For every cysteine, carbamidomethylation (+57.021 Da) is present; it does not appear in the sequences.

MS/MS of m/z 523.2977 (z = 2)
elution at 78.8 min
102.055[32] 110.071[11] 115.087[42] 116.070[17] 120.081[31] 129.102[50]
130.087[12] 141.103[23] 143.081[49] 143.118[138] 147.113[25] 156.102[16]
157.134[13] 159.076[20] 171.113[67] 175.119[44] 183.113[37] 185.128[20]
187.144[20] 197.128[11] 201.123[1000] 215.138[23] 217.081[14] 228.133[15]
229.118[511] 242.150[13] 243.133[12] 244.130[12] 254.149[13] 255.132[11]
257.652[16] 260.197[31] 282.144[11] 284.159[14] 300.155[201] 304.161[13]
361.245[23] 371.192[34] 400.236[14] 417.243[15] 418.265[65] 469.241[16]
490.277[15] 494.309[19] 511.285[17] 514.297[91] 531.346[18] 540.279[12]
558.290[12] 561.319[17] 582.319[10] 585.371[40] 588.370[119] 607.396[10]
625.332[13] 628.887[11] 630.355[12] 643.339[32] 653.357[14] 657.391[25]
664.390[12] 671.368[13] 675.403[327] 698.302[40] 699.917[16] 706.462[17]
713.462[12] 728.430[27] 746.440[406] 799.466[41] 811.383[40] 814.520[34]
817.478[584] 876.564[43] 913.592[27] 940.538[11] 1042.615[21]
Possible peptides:
- DLAASGLGTLK: secure, 99%
Molecular formula: C45H80N12O16
Calculated mass: 1044.5815 Da
Explained intensity: 78%
Bonds covered: 9 of 10
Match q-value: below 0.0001
Explained peaks:
* 115.087 = int(AA-CO)
* 129.102 = y1-H2O
* 130.087 = y1-NH3
* 143.081 = int(AA)
* 147.113 = y1
* 157.134 = int(LA-CO)
* 159.076 = int(AS)
* 185.128 = int(LA)
* 187.144 = int(TL-CO)
* 197.128 = int(TL-H2O)
* 201.123 = a2
* 215.138 = int(TL)
* 229.118 = b2
* 260.197 = y2
* 282.144 = b3-H2O
* 300.155 = b3
* 361.245 = y3
* 371.192 = b4
* 400.236 = y9-H2O²⁺
* 418.265 = y4
* 514.297 = precursor-H2O²⁺
* 531.346 = y5
* 588.370 = y6
* 657.391 = y7-H2O
* 675.403 = y7
* 728.430 = y8-H2O
* 746.440 = y8
* 799.466 = y9-H2O
* 817.478 = y9
Likely also present: AVGLVLPHLK (2+, m/z 523.84): b2 171.113, b3 228.133, y4 494.309, y5 607.396, y6 706.462, y8 876.564

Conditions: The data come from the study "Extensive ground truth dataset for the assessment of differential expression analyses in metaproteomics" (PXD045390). The protease used was trypsin. Acquired on Orbitrap Exploris 480 with HCD.